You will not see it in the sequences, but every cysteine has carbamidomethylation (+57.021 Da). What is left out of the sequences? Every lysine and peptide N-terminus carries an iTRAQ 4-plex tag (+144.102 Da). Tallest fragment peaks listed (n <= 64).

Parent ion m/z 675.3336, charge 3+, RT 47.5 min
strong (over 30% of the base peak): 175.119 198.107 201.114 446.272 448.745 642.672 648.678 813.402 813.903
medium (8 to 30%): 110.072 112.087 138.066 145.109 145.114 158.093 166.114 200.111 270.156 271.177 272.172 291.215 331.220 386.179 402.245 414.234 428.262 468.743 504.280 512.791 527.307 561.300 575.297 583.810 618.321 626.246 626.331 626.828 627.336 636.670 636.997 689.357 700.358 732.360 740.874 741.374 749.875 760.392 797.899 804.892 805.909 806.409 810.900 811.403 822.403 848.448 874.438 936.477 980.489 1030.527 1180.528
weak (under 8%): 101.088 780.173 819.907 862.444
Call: RPESRGS[+79.9663]GVNAAGDGTIR
Assignment confidence: 0.98
Alternatives: nothing close
Mods: phosphorylation on S7; Matched intensity: 51%; Cleavages seen: 10 of 17; Source protein: Protein-glutamine gamma-glutamyltransferase K (Tgm1, Q9JLF6); Observed mass: 2022.979 Da; Order not fixed by the main ion series: R1-E3, S4-G6, G8-V9, G15-I17
Marked peaks:
imm R-NH3: 112.087
whole tag: 145.109
y1-NH3: 158.093
y1: 175.119
y2-NH3: 271.177
b6^2+: 414.234
y4-H2O: 428.262
y4: 446.272
b7-H3PO4^2+: 448.745
b3: 527.307
y5: 561.300
b10-H3PO4^2+: 583.810
y6: 618.321
precursor-H3PO4^3+: 642.672
y7: 689.357
y15-H3PO4^2+: 700.358
b14-H3PO4^2+: 740.874
b14-H3PO4^2+ isotope: 741.374
y8: 760.392
y17-H3PO4^2+: 813.402
y17-H3PO4^2+ isotope: 813.903
b16-H3PO4^2+: 819.907
y9: 874.438
y11: 1030.527

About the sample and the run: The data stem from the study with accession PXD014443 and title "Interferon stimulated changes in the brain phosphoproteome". This one is from Mus musculus. The sample: material: primary astrocytes; extract: singly phosphorylated peptides; fraction: 2. Digest: trypsin. Mass spectrometer: Q Exactive.